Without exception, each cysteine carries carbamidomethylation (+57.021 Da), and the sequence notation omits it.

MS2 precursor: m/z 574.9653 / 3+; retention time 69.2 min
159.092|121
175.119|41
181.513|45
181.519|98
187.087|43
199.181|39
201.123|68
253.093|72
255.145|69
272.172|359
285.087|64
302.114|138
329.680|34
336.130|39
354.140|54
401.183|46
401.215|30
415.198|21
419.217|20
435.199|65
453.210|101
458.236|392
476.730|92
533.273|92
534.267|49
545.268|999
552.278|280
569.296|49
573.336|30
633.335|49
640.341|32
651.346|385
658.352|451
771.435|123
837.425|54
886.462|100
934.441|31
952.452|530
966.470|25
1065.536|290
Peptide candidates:
1. DHTVVVWDLLSGEPR (prob. 0.99)
Elemental formula: C77H119N21O24
Precursor mass error: +0.2 ppm
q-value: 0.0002
Protein: Ion transport domain-containing protein (CHLRE_10g434600v5, A0A2K3DA34)
Location: 204-218
Taxon: Chlamydomonas reinhardtii
Precursor neutral mass: 1721.874 Da
Annotation: 159.092 imm W; 175.119 y1; 201.123 internal TV; 253.093 b2; 255.145 y2-NH3; 272.172 y2; 302.114 internal WD; 329.680 y6^2; 336.130 b3-H2O; 354.140 b3; 401.183 internal VWD; 401.215 y3; 415.198 internal WDL; 419.217 b7^2; 435.199 b4-H2O; 453.210 b4; 458.236 y4; 476.730 b8^2; 533.273 b9^2; 534.267 b5-H2O; 545.268 y5; 552.278 b5; 569.296 prec-NH3^3; 633.335 b11^2; 640.341 y6-H2O; 651.346 b6; 658.352 y6; 771.435 y7; 837.425 b7; 886.462 y8; 934.441 b8-H2O; 952.452 b8; 1065.536 b9

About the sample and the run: Taxon: Chlamydomonas reinhardtii. The digesting enzyme was trypsin. Recorded on Orbitrap Eclipse.